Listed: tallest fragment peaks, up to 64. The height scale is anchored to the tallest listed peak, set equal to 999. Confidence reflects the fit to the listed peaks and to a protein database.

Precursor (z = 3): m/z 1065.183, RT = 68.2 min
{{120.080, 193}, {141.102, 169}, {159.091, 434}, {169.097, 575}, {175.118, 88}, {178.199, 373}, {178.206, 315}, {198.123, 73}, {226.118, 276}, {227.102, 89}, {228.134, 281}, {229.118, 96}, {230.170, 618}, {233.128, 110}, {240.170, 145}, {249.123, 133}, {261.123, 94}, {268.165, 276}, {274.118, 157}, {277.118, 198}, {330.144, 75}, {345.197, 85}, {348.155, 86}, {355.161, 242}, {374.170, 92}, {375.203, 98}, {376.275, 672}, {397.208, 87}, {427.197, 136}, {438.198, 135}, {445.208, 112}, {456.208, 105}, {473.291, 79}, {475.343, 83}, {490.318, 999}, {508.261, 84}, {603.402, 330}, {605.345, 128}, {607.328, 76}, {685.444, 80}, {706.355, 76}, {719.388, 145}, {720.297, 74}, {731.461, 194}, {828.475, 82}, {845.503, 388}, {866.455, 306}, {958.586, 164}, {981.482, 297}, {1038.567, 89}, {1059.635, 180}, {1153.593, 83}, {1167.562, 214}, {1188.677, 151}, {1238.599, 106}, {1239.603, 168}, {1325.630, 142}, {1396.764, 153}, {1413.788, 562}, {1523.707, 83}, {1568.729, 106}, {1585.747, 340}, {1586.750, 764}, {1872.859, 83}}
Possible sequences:
1. VEMGTSSQNDVDMSWIPQETLNQINK(+229.16) (0.90)
Modified residues: a TMT 6/10/11-plex tag on K26
Molecular formula: C132[13C]4H218N35[15N]O48S2
Calculated mass: 3192.5270 Da
Matched intensity: 41%
Backbone bonds with an ion: 10 of 25
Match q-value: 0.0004
Taxon: Mus musculus
Neutral mass: 3192.527 Da
Annotation: [(159.091, "imm W"), (229.118, "b2"), (230.170, "intact tag"), (355.161, "int. PQE"), (376.275, "y1"), (456.208, "int. PQET"), (473.291, "y2-NH3"), (490.318, "y2"), (603.402, "y3"), (731.461, "y4"), (828.475, "y5-NH3"), (845.503, "y5"), (958.586, "y6"), (1059.635, "y7"), (1188.677, "y8"), (1396.764, "y10-NH3"), (1413.788, "y10")]

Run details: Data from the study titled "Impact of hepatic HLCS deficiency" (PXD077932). Taxon: Mus musculus. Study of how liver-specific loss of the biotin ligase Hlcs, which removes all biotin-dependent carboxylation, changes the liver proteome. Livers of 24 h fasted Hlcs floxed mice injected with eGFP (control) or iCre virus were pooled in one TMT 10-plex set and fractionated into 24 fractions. Recorded for this sample: run type: fraction series; material: liver; genotype: Hlcs floxed; time: 24 h fasted; tmt mix: eGFP-injected control and iCre-injected Hlcs liver knockout; fraction: 14. The protease used was trypsin. The fragmentation method was HCD, and the measurements were made on Orbitrap Fusion Lumos.